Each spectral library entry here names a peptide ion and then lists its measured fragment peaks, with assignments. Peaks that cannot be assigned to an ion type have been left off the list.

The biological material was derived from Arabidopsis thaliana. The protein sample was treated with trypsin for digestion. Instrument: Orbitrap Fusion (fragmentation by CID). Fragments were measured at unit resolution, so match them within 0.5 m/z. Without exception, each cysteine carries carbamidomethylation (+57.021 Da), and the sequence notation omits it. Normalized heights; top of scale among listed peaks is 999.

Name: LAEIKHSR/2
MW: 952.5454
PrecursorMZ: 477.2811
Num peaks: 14
185.21 169 b_2
262.15 164 y_2
314.27 178 b_3
376.21 309 y_6-H2O(2+)
385.32 167 y_6(2+)
399.15 394 y_3
420.71 251 y_7(2+)
427.08 74 b_4
468.13 999 precursor-H2O(2+)
527.25 317 y_4
555.45 63 b_5
640.30 278 y_5
641.20 74 y_5+i
769.33 110 y_6
Est. probability: 99%

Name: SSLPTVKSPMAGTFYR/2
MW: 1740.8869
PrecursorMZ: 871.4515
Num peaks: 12
567.34 93 b_6-H2O
685.44 82 a_7
728.30 999 y_13(2+)
784.46 104 y_14(2+) or b_15(2+)
800.58 153 b_8
862.61 170 precursor-H2O(2+)
942.55 430 y_8
943.58 265 y_8+i
1029.54 466 y_9
1157.61 317 y_10
1256.74 162 y_11
1257.83 130 y_11+i
Est. probability: 99%

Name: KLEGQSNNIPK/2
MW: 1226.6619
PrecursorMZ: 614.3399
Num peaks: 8
244.07 267 y_2
357.00 160 y_3
605.37 141 precursor-H2O(2+)
857.47 204 y_8
967.35 122 b_9-NH3
984.52 999 b_9
985.62 311 b_9+i
1099.58 247 y_10
Est. probability: 99%